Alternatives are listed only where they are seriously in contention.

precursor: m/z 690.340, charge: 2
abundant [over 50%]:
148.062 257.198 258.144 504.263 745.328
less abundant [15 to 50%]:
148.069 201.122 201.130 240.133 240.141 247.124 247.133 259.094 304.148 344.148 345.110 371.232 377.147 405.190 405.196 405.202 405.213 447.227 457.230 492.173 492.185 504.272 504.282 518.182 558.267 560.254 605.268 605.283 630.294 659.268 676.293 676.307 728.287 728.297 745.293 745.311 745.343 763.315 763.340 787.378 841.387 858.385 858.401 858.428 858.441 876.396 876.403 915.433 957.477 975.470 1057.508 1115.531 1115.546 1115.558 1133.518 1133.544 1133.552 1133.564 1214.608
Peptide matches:
* LDDNFASIVTGVE (99%)
Chemical formula: C60H94N14O23
Theoretical neutral mass: 1378.6616 Da
Matched intensity: 39%
Cleavages seen: 9 of 12
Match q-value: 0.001
Measured neutral mass: 1378.665 Da
Order not shown by the fragments: L1-D3, N4-F5
Annotation: {"148.062": "y1", "247.133": "y2", "304.148": "y3", "405.196": "y4", "504.263": "y5", "344.148": "b3", "605.268": "b5", "676.293": "b6", "763.315": "b7", "876.403": "b8", "975.470": "b9", "1133.544": "b11", "659.268": "b6-NH3", "745.311": "b7-H2O", "858.401": "b8-H2O", "957.477": "b9-H2O", "1115.531": "b11-H2O", "1214.608": "b12-H2O", "201.122": "a2", "240.133": "internal VTG-H2O", "258.144": "internal VTG", "377.147": "internal DNF", "492.173": "internal DDNF"}

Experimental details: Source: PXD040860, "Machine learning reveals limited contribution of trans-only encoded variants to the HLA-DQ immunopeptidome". The sample derives from Homo sapiens. Experimental condition: run type: fraction series; strain: IHW09090; material: HLA-homozygous B lymphoblastoid cells; medium: RPMI with 15% fetal bovine serum and sodium pyruvate; extract: HLA-DQ-bound peptides (SPVL3 antibody affinity eluate); fraction: RP-HPLC fraction 24. The workflow contained no protease digestion step. The instrument in this experiment was TripleTOF 5600.